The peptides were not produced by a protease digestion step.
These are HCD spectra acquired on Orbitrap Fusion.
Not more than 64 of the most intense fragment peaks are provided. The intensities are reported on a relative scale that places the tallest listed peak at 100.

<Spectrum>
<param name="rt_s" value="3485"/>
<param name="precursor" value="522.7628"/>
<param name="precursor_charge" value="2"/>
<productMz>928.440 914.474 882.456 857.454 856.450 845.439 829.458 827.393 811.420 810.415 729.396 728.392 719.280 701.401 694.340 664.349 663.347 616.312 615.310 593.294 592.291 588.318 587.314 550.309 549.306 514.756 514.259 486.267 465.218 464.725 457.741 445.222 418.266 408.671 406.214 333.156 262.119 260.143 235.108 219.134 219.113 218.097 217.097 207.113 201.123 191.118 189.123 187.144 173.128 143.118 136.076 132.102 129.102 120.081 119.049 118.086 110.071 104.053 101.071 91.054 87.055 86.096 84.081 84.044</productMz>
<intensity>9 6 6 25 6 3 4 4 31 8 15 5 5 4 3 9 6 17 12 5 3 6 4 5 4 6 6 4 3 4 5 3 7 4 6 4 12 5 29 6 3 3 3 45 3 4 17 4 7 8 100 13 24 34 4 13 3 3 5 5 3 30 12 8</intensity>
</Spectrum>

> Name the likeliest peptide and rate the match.
1. YAFNMKATV [99%]

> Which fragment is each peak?
- imm K-NH3, 84.081
- imm N, 87.055
- imm M, 104.053
- y1, 118.086
- imm F, 120.081
- imm Y, 136.076
- int(AF-CO), 191.118
- y2-H2O, 201.123
- a2, 207.113
- b2-H2O, 217.097
- int(AF), 219.113
- y2, 219.134
- b2, 235.108
- int(MK), 260.143
- int(FN), 262.119
- int(AFN), 333.156
- y4, 418.266
- int(NMKA), 445.222
- y5, 549.306
- y6, 663.347
- y7, 810.415